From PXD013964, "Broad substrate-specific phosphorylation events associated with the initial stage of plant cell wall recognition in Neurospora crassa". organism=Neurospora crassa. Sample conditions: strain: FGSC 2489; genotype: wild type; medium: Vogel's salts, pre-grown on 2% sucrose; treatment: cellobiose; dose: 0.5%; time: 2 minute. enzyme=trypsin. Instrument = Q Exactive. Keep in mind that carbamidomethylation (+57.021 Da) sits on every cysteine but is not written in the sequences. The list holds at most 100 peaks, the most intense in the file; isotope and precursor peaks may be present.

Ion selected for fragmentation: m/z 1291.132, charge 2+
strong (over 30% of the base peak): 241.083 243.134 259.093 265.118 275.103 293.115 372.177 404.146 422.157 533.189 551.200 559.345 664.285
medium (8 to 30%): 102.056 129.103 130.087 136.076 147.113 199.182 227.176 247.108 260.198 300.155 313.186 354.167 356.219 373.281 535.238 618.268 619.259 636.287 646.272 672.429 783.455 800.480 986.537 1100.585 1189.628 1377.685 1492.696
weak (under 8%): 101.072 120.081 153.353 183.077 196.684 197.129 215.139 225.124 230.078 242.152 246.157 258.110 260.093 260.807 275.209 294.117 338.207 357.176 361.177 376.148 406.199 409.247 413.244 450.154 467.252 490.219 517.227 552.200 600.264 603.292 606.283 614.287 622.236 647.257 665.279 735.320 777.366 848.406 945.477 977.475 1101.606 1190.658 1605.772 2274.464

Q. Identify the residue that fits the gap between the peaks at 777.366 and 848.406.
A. With a residue mass of 71.037, alanine (A) matches the gap of 71.040.

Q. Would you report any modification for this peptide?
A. Negative.

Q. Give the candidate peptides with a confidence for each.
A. EYEEILAQIDNYNGEQLGELIK (99%)

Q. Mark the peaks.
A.
  101.072 imm(Q)
  102.056 a1
  129.103 y1-H2O
  130.087 y1-NH3
  136.076 imm(Y)
  147.113 y1
  199.182 IL-CO internal
  215.139 EI-CO internal
  225.124 EI-H2O internal
  227.176 IL internal
  230.078 DN internal
  241.083 EE-H2O internal
  242.152 QI internal
  243.134 EI internal
  258.110 EQ internal
  259.093 EE internal
  260.198 y2
  265.118 a2
  275.103 b2-H2O
  293.115 b2
  294.117 b2 isotope
  300.155 LGE internal
  313.186 LAQ internal
  338.207 EIL-H2O internal
  354.167 EEI-H2O internal
  356.219 EIL internal
  357.176 QID internal
  372.177 EEI internal
  373.281 y3
  404.146 b3-H2O
  422.157 b3
  533.189 b4-H2O
  535.238 YEEI internal
  551.200 b4
  552.200 b4 isotope
  559.345 y5
  636.287 a5
  646.272 b5-H2O
  664.285 b5
  672.429 y6
  777.366 b6
  783.455 y7-NH3
  800.480 y7
  848.406 b7
  986.537 y9
  1100.585 y10
  1377.685 y12

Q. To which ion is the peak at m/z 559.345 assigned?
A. Assignment for m/z 559.345: y5, i.e. the last 5 residues (GELIK), charge 1+.